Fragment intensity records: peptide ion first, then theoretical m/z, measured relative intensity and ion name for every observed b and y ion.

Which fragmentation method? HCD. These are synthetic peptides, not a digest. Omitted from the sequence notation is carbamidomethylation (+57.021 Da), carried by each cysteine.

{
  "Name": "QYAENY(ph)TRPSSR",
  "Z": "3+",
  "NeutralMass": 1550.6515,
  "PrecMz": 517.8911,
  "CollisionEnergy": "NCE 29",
  "mz_array": [630.772, 530.732, 595.253, 712.304, 473.711, 446.236, 352.196, 292.129, 175.119, 301.672, 363.166],
  "intensity_array": [1000, 660, 330, 140, 130, 110, 90, 30, 20, 20, 10],
  "ion": ["y10(2+)", "y8(2+)", "y9(2+)", "y11(2+)", "y7(2+)", "y4", "y6(2+)", "b2", "y1", "y5(2+)", "b3"]
}

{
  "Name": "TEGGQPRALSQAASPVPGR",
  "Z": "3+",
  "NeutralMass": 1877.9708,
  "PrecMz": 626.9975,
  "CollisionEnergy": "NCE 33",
  "mz_array": [824.948, 525.314, 612.346, 683.383, 703.897, 231.098, 329.193, 754.421, 796.437, 263.161, 598.805, 910.474, 997.506, 563.286, 882.479, 889.469, 1125.565, 969.511, 175.119, 288.119, 428.262, 473.199, 767.926, 1196.602, 306.677, 455.741, 797.390, 1267.639, 399.199, 441.743, 499.257, 634.323, 1354.671],
  "intensity_array": [1000, 710, 460, 350, 330, 280, 280, 190, 100, 90, 80, 80, 80, 70, 70, 70, 60, 50, 40, 40, 40, 40, 40, 40, 30, 30, 30, 30, 20, 20, 20, 20, 20],
  "ion": ["y17(2+)", "y5", "y6", "y7", "y14(2+)", "b2", "y3", "y8", "y16(2+)", "y5(2+)", "b12(2+)", "b9", "b10", "b11(2+)", "y9", "y18(2+)", "b11", "y10", "y1", "b3", "y4", "b5", "y15(2+)", "b12", "y6(2+)", "b9(2+)", "b8", "b13", "b8(2+)", "y9(2+)", "b10(2+)", "b13(2+)", "b14"]
}

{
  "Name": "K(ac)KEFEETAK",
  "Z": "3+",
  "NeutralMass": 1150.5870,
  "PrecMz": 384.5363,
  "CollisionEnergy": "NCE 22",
  "mz_array": [448.240, 319.198, 352.684, 147.113, 577.283, 575.319, 417.206, 704.361, 428.250, 218.150, 491.248, 299.208, 467.729, 288.163, 362.679, 724.351],
  "intensity_array": [1000, 490, 470, 370, 350, 260, 220, 200, 190, 180, 120, 110, 100, 50, 40, 40],
  "ion": ["y4", "y3", "b5(2+)", "y1", "y5", "b4", "b6(2+)", "b5", "b3", "y2", "y8(2+)", "b2", "b7(2+)", "b4(2+)", "y6(2+)", "y6"]
}

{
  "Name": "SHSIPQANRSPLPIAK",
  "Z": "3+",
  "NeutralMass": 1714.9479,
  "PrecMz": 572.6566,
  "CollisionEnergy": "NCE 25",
  "mz_array": [746.436, 646.378, 225.098, 702.920, 644.841, 749.910, 785.428, 147.113, 218.150, 312.130, 425.214, 428.287, 693.368],
  "intensity_array": [1000, 459, 432, 135, 108, 108, 81, 54, 54, 54, 54, 27, 27],
  "ion": ["y14(2+)", "y12(2+)", "b2", "y13(2+)", "b12(2+)", "b14(2+)", "b15(2+)", "y1", "y2", "b3", "b4", "y4", "b13(2+)"]
}

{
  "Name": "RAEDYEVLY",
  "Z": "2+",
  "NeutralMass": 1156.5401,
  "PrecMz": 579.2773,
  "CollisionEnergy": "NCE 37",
  "mz_array": [764.321, 863.389, 182.081, 472.215, 635.278, 295.165, 976.473, 357.188],
  "intensity_array": [1000, 340, 300, 280, 140, 90, 50, 30],
  "ion": ["b6", "b7", "y1", "b4", "b5", "y2", "b8", "b3"]
}

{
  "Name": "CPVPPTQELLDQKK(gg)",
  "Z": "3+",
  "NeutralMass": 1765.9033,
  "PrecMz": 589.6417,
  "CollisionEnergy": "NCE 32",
  "mz_array": [632.336, 745.420, 909.413, 357.159, 389.251, 454.212, 780.371, 517.309, 652.312, 705.883, 858.504, 1022.498, 261.156, 987.547, 373.214, 429.756, 551.265],
  "intensity_array": [1000, 980, 850, 770, 430, 410, 380, 360, 350, 340, 290, 290, 240, 170, 100, 70, 60],
  "ion": ["y4", "y5", "b8", "b3", "y2", "b4", "b7", "y3", "b6", "y11(2+)", "y6", "b9", "y1", "y7", "y5(2+)", "y6(2+)", "b5"]
}

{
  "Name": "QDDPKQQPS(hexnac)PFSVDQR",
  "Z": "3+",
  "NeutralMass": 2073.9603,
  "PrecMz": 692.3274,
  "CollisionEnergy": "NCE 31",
  "mz_array": [303.178, 848.426, 937.437, 840.385, 424.717, 604.305, 175.119, 418.204, 712.326, 244.093, 359.120, 517.273, 584.267, 751.373],
  "intensity_array": [1000, 670, 660, 210, 180, 170, 140, 110, 110, 40, 40, 40, 30, 30],
  "ion": ["y2", "y7", "b8", "b7", "y7(2+)", "y5", "y1", "y3", "b6", "b2", "b3", "y4", "b5", "y6"]
}

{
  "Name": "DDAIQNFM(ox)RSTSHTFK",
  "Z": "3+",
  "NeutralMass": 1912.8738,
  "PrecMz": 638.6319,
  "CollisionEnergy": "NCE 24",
  "mz_array": [750.357, 806.899, 302.098, 686.327, 842.417, 807.400, 231.061, 415.182, 629.306, 555.772, 619.320, 482.254, 543.241, 899.931],
  "intensity_array": [1000, 370, 350, 270, 270, 260, 170, 110, 70, 40, 30, 20, 10, 10],
  "ion": ["y12(2+)", "y13(2+)", "b3", "y11(2+)", "y14(2+)", "y7", "b2", "b4", "y10(2+)", "y9(2+)", "y5", "y8(2+)", "b5", "y15(2+)"]
}

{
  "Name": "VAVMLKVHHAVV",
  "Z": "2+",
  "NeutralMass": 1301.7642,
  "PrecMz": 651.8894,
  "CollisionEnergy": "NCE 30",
  "mz_array": [543.816, 593.350, 171.113, 508.297, 270.181, 902.557, 566.837, 789.473, 425.251, 602.355, 878.528, 1033.598, 517.302, 562.310, 661.378, 401.222, 1015.587, 514.306, 741.469, 1132.666, 118.086, 1086.624, 288.192],
  "intensity_array": [1000, 820, 510, 510, 470, 310, 290, 270, 260, 260, 250, 230, 170, 160, 150, 140, 120, 110, 110, 90, 80, 50, 40],
  "ion": ["b10(2+)", "b11(2+)", "b2", "b9(2+)", "b3", "y8", "y10(2+)", "y7", "y4", "y11(2+)", "b8", "y9", "y9(2+)", "y5", "y6", "b4", "b9", "b5", "b7", "y10", "y1", "b10", "y3"]
}

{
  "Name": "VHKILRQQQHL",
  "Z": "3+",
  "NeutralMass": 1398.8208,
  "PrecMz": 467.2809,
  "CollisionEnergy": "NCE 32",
  "mz_array": [582.354, 237.135, 518.307, 269.161, 650.883, 461.764, 566.341, 132.102, 922.522, 634.870, 1035.606, 809.438, 365.230, 502.312, 405.222, 478.314, 1131.675, 397.219],
  "intensity_array": [1000, 598, 304, 217, 152, 98, 98, 76, 65, 54, 54, 43, 33, 33, 22, 22, 22, 11],
  "ion": ["y9(2+)", "b2", "y8(2+)", "y2", "y10(2+)", "y7(2+)", "b9(2+)", "y1", "y7", "b10(2+)", "y8", "y6", "b3", "b8(2+)", "y6(2+)", "b4", "b9", "y3"]
}

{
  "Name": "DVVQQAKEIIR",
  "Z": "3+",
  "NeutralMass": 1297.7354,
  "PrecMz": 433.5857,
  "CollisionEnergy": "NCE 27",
  "mz_array": [542.827, 493.293, 215.103, 857.520, 429.264, 530.330, 729.462, 175.119, 658.425, 288.203, 401.287],
  "intensity_array": [1000, 160, 150, 70, 60, 40, 40, 30, 30, 20, 20],
  "ion": ["y9(2+)", "y8(2+)", "b2", "y7", "y7(2+)", "y4", "y6", "y1", "y5", "y2", "y3"]
}

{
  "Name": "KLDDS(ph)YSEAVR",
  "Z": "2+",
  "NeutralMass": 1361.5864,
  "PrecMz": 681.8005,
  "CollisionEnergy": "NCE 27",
  "mz_array": [472.240, 1121.415, 724.362, 891.361, 175.119, 357.213, 1234.499, 561.299, 345.224, 242.186, 1006.388, 474.267, 1188.482, 274.187, 1018.377, 1089.414, 617.753],
  "intensity_array": [1000, 982, 827, 758, 672, 621, 604, 552, 483, 448, 327, 224, 224, 190, 155, 86, 69],
  "ion": ["b4", "y9", "y6", "y7", "y1", "b3", "y10", "y5", "y3", "b2", "y8", "y4", "b10", "y2", "b8", "b9", "y10(2+)"]
}

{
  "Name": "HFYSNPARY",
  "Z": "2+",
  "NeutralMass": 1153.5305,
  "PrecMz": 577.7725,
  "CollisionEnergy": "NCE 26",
  "mz_array": [285.135, 870.410, 1017.479, 707.347, 506.272, 487.236, 448.198, 620.315, 649.273, 509.243, 535.230],
  "intensity_array": [1000, 850, 430, 240, 120, 110, 100, 60, 60, 30, 20],
  "ion": ["b2", "y7", "y8", "y6", "y4", "b8(2+)", "b3", "y5", "b5", "y8(2+)", "b4"]
}

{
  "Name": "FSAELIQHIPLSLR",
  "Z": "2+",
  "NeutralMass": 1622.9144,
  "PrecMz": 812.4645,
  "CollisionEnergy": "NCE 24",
  "mz_array": [585.372, 1039.557, 963.573, 835.515, 698.456, 926.473, 1076.657, 548.271, 661.356, 595.374, 695.414, 175.119, 435.187, 789.414, 520.282, 659.896, 1189.742, 738.930, 375.235, 538.832, 235.108, 288.203, 1249.694, 1336.726, 1449.810, 306.145, 482.290, 488.319, 1136.610],
  "intensity_array": [1000, 710, 520, 450, 280, 280, 260, 210, 170, 160, 140, 120, 110, 100, 80, 80, 80, 70, 60, 50, 40, 40, 40, 30, 30, 20, 20, 20, 20],
  "ion": ["y5", "b9", "y8", "y7", "y6", "b8", "y9", "b5", "b6", "y10(2+)", "y12(2+)", "y1", "b4", "b7", "b9(2+)", "y11(2+)", "y10", "y13(2+)", "y3", "y9(2+)", "b2", "y2", "b11", "b12", "b13", "b3", "y8(2+)", "y4", "b10"]
}